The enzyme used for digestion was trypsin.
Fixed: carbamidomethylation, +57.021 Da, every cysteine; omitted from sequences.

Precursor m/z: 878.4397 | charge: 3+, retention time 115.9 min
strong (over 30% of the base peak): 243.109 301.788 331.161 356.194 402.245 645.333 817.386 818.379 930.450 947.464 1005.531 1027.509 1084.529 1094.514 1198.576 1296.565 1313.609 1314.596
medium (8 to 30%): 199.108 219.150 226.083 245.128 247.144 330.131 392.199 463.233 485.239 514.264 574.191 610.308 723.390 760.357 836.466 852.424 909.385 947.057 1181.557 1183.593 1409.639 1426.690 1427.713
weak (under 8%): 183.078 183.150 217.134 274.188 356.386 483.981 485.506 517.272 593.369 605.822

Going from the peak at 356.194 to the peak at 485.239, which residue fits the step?
Delta = 129.045; match: glutamate (E) (residue mass 129.043).

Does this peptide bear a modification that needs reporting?
Yes. Reportable: deamidation on N20.

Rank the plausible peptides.
NQLEPFFAFLIDNGPLGDQN[Deamidated]GAVR, probability 0.99

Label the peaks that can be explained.
274.19 is y2 | 402.25 is y4 | 517.27 is y5 | 645.33 is y6 | 760.36 is y7 | 817.39 is y8 | 930.45 is y9 | 1027.51 is y10 | 514.26 is y10 2+ | 1084.53 is y11 | 1198.58 is y12 | 1313.61 is y13 | 1426.69 is y14 | 243.11 is b2 | 356.19 is b3 | 485.24 is b4 | 947.46 is b8 | 1094.51 is b9 | 1181.56 is y12-NH3 | 1296.57 is y13-NH3 | 1409.64 is y14-NH3 | 226.08 is b2-NH3 | 217.13 is PF-CO internal | 245.13 is PF internal | 392.20 is PFF internal | 463.23 is PFFA internal | 723.39 is PFFAFL internal

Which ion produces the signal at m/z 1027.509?
m/z 1027.509: y10, the last 10 residues (PLGDQNGAVR), charge 1+.

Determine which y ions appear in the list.
y2, y4, y5, y6, y7, y8, y9, y10, y11, y12, y13 and y14.